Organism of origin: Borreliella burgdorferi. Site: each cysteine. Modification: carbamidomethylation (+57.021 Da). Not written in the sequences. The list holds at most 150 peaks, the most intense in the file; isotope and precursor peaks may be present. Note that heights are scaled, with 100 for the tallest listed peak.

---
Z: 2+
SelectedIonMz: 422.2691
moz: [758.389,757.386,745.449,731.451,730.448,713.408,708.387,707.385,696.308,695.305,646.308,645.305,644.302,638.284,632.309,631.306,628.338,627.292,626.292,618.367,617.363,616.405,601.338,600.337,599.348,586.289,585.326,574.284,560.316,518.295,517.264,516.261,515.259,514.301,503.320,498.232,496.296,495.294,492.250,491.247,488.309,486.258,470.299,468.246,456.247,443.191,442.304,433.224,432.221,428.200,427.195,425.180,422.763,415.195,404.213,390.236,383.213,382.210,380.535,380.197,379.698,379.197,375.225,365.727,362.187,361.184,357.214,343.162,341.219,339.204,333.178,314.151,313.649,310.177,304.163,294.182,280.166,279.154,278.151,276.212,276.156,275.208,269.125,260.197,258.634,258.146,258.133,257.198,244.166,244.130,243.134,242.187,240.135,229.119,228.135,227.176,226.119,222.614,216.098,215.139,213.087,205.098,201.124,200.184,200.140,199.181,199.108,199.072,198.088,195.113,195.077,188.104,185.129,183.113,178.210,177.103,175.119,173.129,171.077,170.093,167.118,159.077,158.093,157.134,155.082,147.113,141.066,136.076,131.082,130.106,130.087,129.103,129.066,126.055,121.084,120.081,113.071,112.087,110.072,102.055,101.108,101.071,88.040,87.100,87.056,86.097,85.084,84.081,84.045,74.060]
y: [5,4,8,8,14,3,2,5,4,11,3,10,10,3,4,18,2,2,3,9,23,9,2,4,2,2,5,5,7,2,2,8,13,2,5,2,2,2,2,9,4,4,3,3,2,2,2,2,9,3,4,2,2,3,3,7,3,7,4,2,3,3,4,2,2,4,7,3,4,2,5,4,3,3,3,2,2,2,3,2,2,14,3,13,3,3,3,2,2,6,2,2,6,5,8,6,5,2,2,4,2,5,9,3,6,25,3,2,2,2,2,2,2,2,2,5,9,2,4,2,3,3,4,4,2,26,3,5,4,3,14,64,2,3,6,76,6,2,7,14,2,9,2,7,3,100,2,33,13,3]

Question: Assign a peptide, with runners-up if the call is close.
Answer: IINKN(+0.98)LK (prob. 0.99)

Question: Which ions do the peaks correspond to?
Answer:
86.097,Imm-L/I
129.103,y1-H2O
84.081,Imm-K-NH3
147.113,y1
199.181,a2
617.363,y5
130.087,y1-NH3
730.448,y6
260.197,y2
618.367,y5 isotope
731.451,y6 isotope
357.214,y6-NH3++
87.100,Imm-L/I isotope
227.176,b2
503.320,y4
341.219,b3
375.225,y3
600.337,y5-NH3
130.106,y1-H2O isotope
200.184,a2 isotope
87.056,Imm-N
101.108,Imm-K
242.187,y2-H2O
365.727,y6++
601.338,y5-NH3 isotope
85.084,Imm-K-NH3 isotope

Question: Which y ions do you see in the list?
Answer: y1, y2, y3, y4, y5 and y6.

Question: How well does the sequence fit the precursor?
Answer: The error is +1.3 ppm relative to the theoretical m/z of 422.2686.